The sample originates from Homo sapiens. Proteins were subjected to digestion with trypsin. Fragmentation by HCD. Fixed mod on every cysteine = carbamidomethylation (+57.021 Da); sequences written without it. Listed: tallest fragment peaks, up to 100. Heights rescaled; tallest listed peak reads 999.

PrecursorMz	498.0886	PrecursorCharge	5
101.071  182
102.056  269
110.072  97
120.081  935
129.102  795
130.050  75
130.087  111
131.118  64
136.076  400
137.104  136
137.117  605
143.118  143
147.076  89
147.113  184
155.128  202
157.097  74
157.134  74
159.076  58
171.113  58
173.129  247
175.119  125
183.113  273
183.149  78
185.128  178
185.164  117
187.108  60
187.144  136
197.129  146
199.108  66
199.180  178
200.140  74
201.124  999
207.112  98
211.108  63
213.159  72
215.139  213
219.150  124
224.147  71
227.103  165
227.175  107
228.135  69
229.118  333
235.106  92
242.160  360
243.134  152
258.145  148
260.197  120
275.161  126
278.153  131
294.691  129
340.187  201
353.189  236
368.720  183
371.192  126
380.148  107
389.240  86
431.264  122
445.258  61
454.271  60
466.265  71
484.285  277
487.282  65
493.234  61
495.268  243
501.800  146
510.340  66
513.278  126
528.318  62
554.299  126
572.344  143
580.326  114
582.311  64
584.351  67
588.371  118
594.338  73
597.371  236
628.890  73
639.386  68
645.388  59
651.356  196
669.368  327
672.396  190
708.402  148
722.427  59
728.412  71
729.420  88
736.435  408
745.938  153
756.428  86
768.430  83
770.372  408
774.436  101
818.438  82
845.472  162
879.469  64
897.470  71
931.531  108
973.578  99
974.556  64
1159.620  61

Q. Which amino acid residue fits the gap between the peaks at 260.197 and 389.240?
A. The step is 129.043; glutamate (E) has residue mass 129.043 and matches it.

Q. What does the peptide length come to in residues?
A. 23 residues long.

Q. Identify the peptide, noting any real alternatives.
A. ELRNVGVEVFSLGIKAADAKELK
Confidence: confident
Alternatives: none

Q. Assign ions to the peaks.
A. 102.056 [a1] | 120.081 [immonium F] | 129.102 [y1-H2O] | 130.087 [y1-NH3] | 147.113 [y1] | 215.139 [a2] | 243.134 [b2] | 258.145 [internal SLG] | 260.197 [y2] | 294.691 [y5++] | 389.240 [y3] | 487.282 [y9++] | 495.268 [b4-H2O] | 513.278 [b4] | 572.344 [y11++] | 588.371 [y5] | 594.338 [b5-H2O] | 628.890 [y12++] | 651.356 [b6-H2O] | 669.368 [b6] | 672.396 [y13++] | 745.938 [y14++] | 756.428 [y7-H2O] | 768.430 [b7] | 774.436 [y7] | 845.472 [y8] | 879.469 [b8-H2O] | 897.470 [b8] | 973.578 [y9]

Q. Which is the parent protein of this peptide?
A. Collagen alpha-1(XII) chain (COL12A1, Q99715), residues 263 to 285.

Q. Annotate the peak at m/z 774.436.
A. The annotation at m/z 774.436 is y7, which stands for the last 7 residues (ADAKELK), charge 1+.

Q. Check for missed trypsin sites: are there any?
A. The number of missed sites is 3: after R3, K15 and K20.

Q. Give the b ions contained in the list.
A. b2, b4, b6, b7 and b8.